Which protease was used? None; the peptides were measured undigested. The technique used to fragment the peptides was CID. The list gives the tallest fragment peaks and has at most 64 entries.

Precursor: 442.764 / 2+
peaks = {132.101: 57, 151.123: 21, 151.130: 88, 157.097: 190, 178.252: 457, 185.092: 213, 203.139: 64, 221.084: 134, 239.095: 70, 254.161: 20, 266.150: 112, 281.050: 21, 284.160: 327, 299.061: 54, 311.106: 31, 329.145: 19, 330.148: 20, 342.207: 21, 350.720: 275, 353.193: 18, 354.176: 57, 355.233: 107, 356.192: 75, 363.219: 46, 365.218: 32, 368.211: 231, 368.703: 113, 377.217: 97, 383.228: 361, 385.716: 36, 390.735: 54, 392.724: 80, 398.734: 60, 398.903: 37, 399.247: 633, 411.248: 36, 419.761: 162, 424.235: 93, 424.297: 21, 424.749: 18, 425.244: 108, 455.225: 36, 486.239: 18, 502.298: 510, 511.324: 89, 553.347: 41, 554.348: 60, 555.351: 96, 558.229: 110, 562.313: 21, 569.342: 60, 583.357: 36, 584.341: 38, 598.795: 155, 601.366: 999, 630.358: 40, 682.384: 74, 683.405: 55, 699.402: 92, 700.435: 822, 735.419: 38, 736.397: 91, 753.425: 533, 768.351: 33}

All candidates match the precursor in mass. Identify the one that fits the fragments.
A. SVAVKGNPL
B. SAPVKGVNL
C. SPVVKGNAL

SPVVKGNAL, candidate C. Matched ions (b and y): 4 for A, 4 for B and 14 for C.

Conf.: high
Annotation:
y1 132.101
y2 203.139
y5 502.298
y6 601.366
y7 700.435
y7(2+) 350.720
y8(2+) 399.247
b2 185.092
b3 284.160
b4 383.228
b5 511.324
b7 682.384
b8 753.425
b8(2+) 377.217
y4-H2O 356.192
y6-NH3 584.341
y7-NH3 683.405
y7-NH3(2+) 342.207
y8-NH3(2+) 390.735
b3-H2O 266.150
b4-H2O 365.218
b8-H2O 735.419
b8-NH3 736.397
b8-H2O(2+) 368.211
b8-NH3(2+) 368.703
a2 157.097
a4 355.233